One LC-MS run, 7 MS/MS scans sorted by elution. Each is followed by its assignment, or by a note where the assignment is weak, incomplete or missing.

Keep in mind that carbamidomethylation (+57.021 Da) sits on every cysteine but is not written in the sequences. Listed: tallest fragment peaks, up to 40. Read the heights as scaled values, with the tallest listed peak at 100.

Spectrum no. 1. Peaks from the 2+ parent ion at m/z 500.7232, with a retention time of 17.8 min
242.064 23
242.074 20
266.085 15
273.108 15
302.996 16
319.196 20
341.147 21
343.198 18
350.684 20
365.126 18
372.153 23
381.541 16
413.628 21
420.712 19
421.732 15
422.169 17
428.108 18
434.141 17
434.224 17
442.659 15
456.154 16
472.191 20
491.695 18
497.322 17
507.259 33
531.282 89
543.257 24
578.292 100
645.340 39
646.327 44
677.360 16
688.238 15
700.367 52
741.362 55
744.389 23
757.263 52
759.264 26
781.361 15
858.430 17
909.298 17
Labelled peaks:
* 578.292 = y6
* 741.362 = y7
* 507.259 = y5
* 242.074 = b3-H2O
* 319.196 = y3
Top hit: DGSYAMGATK, 90%
PTMs: none; Mass error: -1.3 ppm; Intensity explained: 22%; Cleavages seen: 4 of 9; Species: Caulobacter vibrioides; Order taken from the database: D1-S3, M6-G7, A8-K10

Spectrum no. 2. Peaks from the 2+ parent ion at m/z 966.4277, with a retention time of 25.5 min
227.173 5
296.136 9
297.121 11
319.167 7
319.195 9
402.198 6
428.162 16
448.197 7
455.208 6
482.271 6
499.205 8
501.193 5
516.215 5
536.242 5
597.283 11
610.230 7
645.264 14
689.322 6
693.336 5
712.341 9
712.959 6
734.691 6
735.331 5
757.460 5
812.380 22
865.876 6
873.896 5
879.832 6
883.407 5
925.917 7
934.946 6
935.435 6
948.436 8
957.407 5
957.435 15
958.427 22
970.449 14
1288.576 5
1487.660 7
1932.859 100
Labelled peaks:
* 812.380 = y8
* 428.162 = b4-NH3
* 957.435 = precursor-H2O²⁺
* 645.264 = b6
* 970.449 = y10
* 597.283 = y5
* 297.121 = b3-NH3
* 296.136 = b3-H2O
* 319.195 = y3
* 499.205 = b5-NH3
* 1487.660 = y15
* 735.331 = y15-H2O²⁺
* 873.896 = y17²⁺
* 516.215 = b5
* 883.407 = y9
Top hit: QGQMAEGM(+15.99)LSAGGTDYTAK, 99%
PTMs: oxidation on M8; Mass error: +0.4 ppm; Intensity explained: 38%; Cleavages seen: 9 of 18; Species: Caulobacter vibrioides; Order taken from the database: Q1-G2, Q3-M4, G7-L9, G12-T14, D15-Y16, T17-K19

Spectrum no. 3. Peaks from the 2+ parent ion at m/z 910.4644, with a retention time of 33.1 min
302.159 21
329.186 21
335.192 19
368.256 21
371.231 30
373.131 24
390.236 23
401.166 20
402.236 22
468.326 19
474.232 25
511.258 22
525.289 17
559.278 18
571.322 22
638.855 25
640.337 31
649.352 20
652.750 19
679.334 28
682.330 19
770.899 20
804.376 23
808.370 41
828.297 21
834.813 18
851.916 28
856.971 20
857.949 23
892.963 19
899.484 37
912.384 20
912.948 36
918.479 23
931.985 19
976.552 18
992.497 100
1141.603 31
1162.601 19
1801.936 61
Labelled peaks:
* 992.497 = y10
* 808.370 = y8
* 899.484 = b10
* 1141.603 = b12
* 640.337 = b7-H2O
* 679.334 = y7
* 851.916 = y18-H2O²⁺
* 335.192 = y3
* 1162.601 = y12
Top hit: VAVETASGLAIEGADTTSK, 90%
PTMs: none; Mass error: -3.8 ppm; Intensity explained: 32%; Cleavages seen: 6 of 18; Species: Caulobacter vibrioides; Order taken from the database: V1-S7, G8-L9, G13-T16, T17-K19

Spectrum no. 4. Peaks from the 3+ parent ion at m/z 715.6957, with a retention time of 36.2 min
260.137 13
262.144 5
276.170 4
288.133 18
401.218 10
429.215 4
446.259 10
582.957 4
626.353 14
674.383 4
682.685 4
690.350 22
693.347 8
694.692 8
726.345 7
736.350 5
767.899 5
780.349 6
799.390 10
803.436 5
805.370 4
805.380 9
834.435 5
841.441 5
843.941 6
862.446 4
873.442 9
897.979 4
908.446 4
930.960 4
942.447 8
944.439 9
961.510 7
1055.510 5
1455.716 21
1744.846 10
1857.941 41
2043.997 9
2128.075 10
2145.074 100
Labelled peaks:
* 2145.074 = precursor
* 1857.941 = y16
* 690.350 = y6
* 1455.716 = b12
* 288.133 = b2
* 626.353 = y6-CH4SO
* 260.137 = a2
* 446.259 = y4
* 401.218 = b3
* 799.390 = y14²⁺
* 1744.846 = y15
* 2043.997 = y17
* 805.380 = y7
* 942.447 = y8
* 726.345 = y13-H2O²⁺
* 961.510 = b8
* 767.899 = b13-H2O²⁺
* 262.144 = y2
* 862.446 = b7
* 429.215 = internal PM(+15.99)AL
* 276.170 = internal FK
Top hit: TWIFKGEVLEHDPM(+15.99)ALDK, 99%
PTMs: oxidation on M14; Mass error: +1.9 ppm; Intensity explained: 75%; Cleavages seen: 11 of 17; Species: Caulobacter vibrioides; Order taken from the database: K5-E7, L9-E10, P13-M14, A15-L16, D17-K18

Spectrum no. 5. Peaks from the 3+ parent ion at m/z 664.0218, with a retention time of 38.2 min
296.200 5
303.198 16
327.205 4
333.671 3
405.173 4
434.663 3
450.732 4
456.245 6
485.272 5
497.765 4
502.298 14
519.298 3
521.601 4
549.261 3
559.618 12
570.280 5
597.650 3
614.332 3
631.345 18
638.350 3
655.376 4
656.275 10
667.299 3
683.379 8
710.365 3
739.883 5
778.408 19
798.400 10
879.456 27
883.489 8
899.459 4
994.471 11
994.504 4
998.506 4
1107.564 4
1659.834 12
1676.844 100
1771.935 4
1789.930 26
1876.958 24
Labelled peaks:
* 1676.844 = y15
* 879.456 = y8
* 1789.930 = y16
* 1876.958 = y17
* 778.408 = y7
* 631.345 = y6
* 303.198 = y3
* 502.298 = y5
* 559.618 = y15³⁺
* 1659.834 = y15-NH3
* 994.471 = y9
* 883.489 = b8
* 456.245 = internal PTKE
* 739.883 = y13²⁺
* 485.272 = y5-NH3
* 296.200 = b3-H2O
* 1771.935 = y16-H2O
* 327.205 = internal PTK
* 1107.564 = y10
Top hit: LSLPTKENLDTFEQAVGK, 99%
PTMs: none; Mass error: +0.9 ppm; Intensity explained: 78%; Cleavages seen: 11 of 17; Species: Caulobacter vibrioides; Order taken from the database: P4-T5, K6-N8, Q14-A15, V16-K18

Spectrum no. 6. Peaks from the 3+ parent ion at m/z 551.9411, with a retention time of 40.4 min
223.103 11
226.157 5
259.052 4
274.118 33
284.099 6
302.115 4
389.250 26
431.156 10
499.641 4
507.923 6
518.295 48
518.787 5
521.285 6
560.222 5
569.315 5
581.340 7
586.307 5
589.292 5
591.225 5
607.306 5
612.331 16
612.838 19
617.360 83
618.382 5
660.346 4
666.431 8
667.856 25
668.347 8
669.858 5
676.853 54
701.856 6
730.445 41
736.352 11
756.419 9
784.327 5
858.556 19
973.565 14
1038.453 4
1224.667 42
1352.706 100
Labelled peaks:
* 1352.706 = y11
* 617.360 = y5
* 676.853 = y11²⁺
* 518.295 = y4
* 730.445 = y6
* 274.118 = a2
* 389.250 = y3
* 667.856 = y11-H2O²⁺
* 612.331 = y10²⁺
* 973.565 = y8
* 431.156 = b3
* 668.347 = y11-NH3²⁺
* 284.099 = b2-H2O
* 302.115 = b2
Top hit: DWESYDKIVETLR, 99%
PTMs: none; Mass error: -1.9 ppm; Intensity explained: 69%; Cleavages seen: 7 of 12; Species: Caulobacter vibrioides; Order taken from the database: D1-W2, S4-Y5, D6-K7, T11-R13

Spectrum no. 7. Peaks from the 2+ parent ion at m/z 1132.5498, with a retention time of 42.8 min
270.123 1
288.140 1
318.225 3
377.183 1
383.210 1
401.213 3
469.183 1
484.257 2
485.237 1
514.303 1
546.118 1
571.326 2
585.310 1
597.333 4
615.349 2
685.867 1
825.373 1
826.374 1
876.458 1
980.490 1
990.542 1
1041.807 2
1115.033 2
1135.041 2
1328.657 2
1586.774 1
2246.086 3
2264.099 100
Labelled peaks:
* 2264.099 = precursor
* 597.333 = b5-H2O
* 401.213 = b3
* 615.349 = b5
* 514.303 = b4
* 825.373 = y15²⁺
* 270.123 = b2-H2O
* 383.210 = b3-H2O
Top hit: WTILTPFESEDDHYAAAVAK, 60%

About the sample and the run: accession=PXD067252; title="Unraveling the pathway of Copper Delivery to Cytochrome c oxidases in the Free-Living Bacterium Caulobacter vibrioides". Sampled organism(s): Caulobacter vibrioides NA1000. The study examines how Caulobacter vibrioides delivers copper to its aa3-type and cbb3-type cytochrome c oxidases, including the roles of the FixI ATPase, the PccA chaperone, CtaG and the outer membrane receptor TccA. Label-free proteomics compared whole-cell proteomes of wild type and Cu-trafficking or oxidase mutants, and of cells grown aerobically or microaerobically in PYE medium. The sample: strain: NA1000; material: whole cells. Proteolytic enzyme: trypsin. Run on timsTOF Pro.